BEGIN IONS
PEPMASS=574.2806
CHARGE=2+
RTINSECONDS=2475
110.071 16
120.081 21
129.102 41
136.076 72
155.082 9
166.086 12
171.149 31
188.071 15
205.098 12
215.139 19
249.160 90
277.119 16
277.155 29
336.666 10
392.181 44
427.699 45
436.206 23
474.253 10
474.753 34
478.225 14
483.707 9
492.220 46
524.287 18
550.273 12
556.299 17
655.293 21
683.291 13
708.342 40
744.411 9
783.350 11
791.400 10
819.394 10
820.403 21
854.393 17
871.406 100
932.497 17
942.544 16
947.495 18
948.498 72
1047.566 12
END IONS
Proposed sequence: YLYGTHSHGL [fairly confident]
Modified residues: none
Formula: C53H74N14O15
Theoretical neutral mass: 1146.5458 Da
Share of listed intensity explained: 36%
Bonds covered: 3 of 9
Protein match: Cytochrome P450 3A4 (CYP3A4, P08684)
Taxon: Homo sapiens
Measured neutral mass: 1146.547 Da
Residues whose order the peaks leave open: Y1-L2, G4-T5, H6-L10
Labelled peaks: 110.071: imm(H); 136.076: imm(Y); 249.160: a2; 277.155: b2; 436.206: y8^2; 550.273: y5; 708.342: y7; 871.406: y8

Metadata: Sample organism: Homo sapiens. Conditions of this sample: extract: HLA-I bound peptides (immunoprecipitation). Digestion enzyme: none used. Fragmentation: HCD; instrument: Orbitrap Fusion Lumos.